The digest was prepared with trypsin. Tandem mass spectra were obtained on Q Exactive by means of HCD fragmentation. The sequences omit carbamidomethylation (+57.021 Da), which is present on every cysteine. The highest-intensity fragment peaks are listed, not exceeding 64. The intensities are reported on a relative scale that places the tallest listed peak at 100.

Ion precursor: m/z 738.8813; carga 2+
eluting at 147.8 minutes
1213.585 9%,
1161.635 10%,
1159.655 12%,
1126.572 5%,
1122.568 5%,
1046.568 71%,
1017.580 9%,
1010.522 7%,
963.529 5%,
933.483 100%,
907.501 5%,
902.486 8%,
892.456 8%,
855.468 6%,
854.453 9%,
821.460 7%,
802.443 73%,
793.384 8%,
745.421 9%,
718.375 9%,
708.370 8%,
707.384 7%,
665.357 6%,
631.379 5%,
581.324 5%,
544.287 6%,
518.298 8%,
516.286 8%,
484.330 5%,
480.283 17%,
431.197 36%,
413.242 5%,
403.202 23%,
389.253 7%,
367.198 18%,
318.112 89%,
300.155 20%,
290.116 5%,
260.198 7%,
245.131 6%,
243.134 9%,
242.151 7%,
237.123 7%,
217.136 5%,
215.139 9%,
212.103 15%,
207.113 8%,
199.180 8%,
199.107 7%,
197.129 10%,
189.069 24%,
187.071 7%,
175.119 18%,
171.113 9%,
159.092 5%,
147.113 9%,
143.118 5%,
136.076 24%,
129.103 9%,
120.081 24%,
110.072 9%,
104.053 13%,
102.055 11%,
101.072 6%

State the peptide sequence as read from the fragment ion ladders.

Precursor record: m/z 738.8813 | charge 2+ | neutral mass 1475.748 Da.

y ladder (C-terminus first), start = water + proton (19.018):
y1 175.119: +156.101 = R
y3 389.253: +214.134 = a gap that fits L/I + T (order open)
y4 518.298: +129.045 = E
y5 631.379: +113.081 = L/I
y6 745.421: +114.042 = N
y7 802.443: +57.022 = G
y8 933.483: +131.040 = M
y9 1046.568: +113.085 = L/I
y10 1159.655: +113.087 = L/I
Difference between MH+ and the last y ion: 317.10 = a gap that fits M + W (order open)

Series: b; read from: N-terminus; start: a proton (1.007):
b2 189.069: +188.062 = a gap that fits G + M, or S + T (order open)
b3 318.112: +129.043 = E
b4 431.197: +113.085 = L/I
b5 544.287: +113.090 = L/I

That gives [gap 188.062]ELLMGNLE[gap 214.134]R; these steps do not settle the rest. I and L are not distinguished.

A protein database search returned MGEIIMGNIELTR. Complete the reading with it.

188.062 = MG (calculated 188.062)
214.134 = LT (calculated 214.132)
Peptide mass: 1475.748 Da (calculated).

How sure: 0.99
Identified fragments: 175.12 [y1+] | 389.25 [y3+] | 518.30 [y4+] | 631.38 [y5+] | 745.42 [y6+] | 802.44 [y7+] | 933.48 [y8+] | 1046.57 [y9+] | 1159.66 [y10+] | 189.07 [b2+] | 318.11 [b3+] | 431.20 [b4+] | 544.29 [b5+] | 290.12 [a3+] | 403.20 [a4+] | 516.29 [a5+] | 187.07 [internal GE] | 197.13 [internal LT-H2O] | 215.14 [internal LT] | 217.14 [internal IM-CO] | 243.13 [internal EI] | 245.13 [internal IM] | 300.16 [internal GEI] | 413.24 [internal GEII] | 102.06 [Imm-E] | 104.05 [Imm-M]